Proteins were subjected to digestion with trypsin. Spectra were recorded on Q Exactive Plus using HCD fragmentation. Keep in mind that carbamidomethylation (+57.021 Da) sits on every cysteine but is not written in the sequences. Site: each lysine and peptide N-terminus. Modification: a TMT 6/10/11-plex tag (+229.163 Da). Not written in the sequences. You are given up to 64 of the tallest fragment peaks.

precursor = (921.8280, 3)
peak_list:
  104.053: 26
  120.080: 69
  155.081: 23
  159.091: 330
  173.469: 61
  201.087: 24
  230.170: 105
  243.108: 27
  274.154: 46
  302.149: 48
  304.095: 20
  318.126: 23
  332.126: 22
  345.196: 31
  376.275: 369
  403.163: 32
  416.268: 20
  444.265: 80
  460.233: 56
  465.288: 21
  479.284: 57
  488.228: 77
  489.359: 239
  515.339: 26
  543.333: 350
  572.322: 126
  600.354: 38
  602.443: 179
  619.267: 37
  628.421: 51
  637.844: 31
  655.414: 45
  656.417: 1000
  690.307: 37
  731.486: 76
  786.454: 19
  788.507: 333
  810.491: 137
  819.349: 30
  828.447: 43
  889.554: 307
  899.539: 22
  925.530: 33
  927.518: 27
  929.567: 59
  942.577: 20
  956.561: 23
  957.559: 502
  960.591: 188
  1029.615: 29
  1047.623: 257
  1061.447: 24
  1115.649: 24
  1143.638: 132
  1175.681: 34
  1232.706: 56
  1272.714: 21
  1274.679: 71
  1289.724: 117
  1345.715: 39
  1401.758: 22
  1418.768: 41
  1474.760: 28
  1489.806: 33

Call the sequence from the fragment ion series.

The precursor sits at m/z 921.8280 with charge 3+, so the neutral mass is 2762.462 Da.

y ions in order from the C-terminus, measured from water plus a proton (19.018):
y1 376.275: +357.257 = K(+229.16)
y2 489.359: +113.084 = L/I
y3 602.443: +113.084 = L/I
y4 731.486: +129.043 = E
y5 788.507: +57.021 = G
y6 889.554: +101.047 = T
y7 960.591: +71.037 = A
y8 1047.623: +87.032 = S
y9 1175.681: +128.058 = Q
y10 1232.706: +57.025 = G
y11 1289.724: +57.018 = G
y12 1418.768: +129.044 = E
y13 1489.806: +71.038 = A
How far from the last y ion to MH+? 1273.66 = residues not identified by this step

b ladder (N-terminus first), start = proton (1.007):
b1 345.196: +344.189 = D with the terminal +229.16
b2 444.265: +99.069 = V
b3 543.333: +99.068 = V
b4 656.417: +113.084 = L/I
b6 810.491: +154.074 = maybe G + P; order not shown
b7 957.559: +147.068 = F
b8 1143.638: +186.079 = W
b9 1274.679: +131.041 = M
b10 1345.715: +71.036 = A
b11 1474.760: +129.045 = E

Sequence with mass gaps: DVVL[154.074]FWMAEGGQSATGELLK. I and L are not distinguished.

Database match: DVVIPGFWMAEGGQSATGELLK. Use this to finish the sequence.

Gap 154.074 -> PG (154.074)
Whole peptide: calculated 2762.472 Da, measured 2762.462.

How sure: 0.99
Annotated peaks: 656.42 = b4, 957.56 = b7, 376.28 = y1, 543.33 = b3, 788.51 = y5, 159.09 = imm W, 889.55 = y6, 1047.62 = y8, 489.36 = y2, 960.59 = y7, 602.44 = y3, 810.49 = b6, 1143.64 = b8, 1289.72 = y11, 230.17 = intact tag, 444.27 = b2, 488.23 = int PGFW, 731.49 = y4, 1274.68 = b9, 120.08 = imm F, 929.57 = a7, 1232.71 = y10, 628.42 = a4, 302.15 = int PGF, 1418.77 = y12, 1345.72 = b10, 619.27 = int PGFWM, 690.31 = int PGFWMA, 1175.68 = y9, 1489.81 = y13, 345.20 = b1, 1029.62 = y8-H2O, 1474.76 = b11, 243.11 = int GGQ, 515.34 = a3, 104.05 = imm M, 1115.65 = a8, 201.09 = int AE, 318.13 = int WM, 155.08 = int PG, 332.13 = int MAE, 416.27 = a2, 942.58 = y7-H2O